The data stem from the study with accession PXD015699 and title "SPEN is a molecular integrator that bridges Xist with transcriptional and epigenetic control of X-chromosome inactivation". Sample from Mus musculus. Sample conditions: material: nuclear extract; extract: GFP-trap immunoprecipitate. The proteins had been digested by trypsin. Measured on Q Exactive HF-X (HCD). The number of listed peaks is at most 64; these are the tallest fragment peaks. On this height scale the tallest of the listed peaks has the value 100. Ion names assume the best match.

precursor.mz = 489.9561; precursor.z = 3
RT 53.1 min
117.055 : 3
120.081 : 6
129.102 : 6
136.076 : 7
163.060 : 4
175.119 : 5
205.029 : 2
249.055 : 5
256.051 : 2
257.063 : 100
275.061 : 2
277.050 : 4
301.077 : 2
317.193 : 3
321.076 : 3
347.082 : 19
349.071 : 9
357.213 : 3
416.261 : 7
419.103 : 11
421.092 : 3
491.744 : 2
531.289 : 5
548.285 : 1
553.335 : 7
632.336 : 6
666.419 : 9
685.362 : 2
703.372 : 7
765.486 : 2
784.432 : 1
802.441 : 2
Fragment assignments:
y1 +R	175.119
y3 +AA	317.193
y4 +V	416.261
y5 +D	531.289
y6 +T	632.336
y7 +A	703.372
y8 +V	802.441
b3 +KDI	357.213
b5 +PV	553.335
b6 +L	666.419
b7 +V	765.486
y7-H2O	685.362
y8-H2O	784.432
Putative peptide: KDIPVLVATDVAAR
Estimated confidence: 99%
PTMs: none
Chemical formula: C65H114N18O20
Theoretical neutral mass: 1466.8457 Da
Precursor mass error: +0.5 ppm
Intensity explained: 23%
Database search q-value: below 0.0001
Protein match: ATP-dependent RNA helicase DDX42 (Ddx42, Q810A7)
Position in protein: 547-560
Precursor neutral mass: 1466.846 Da
Stretches of unproven order: K1-I3, P4-V5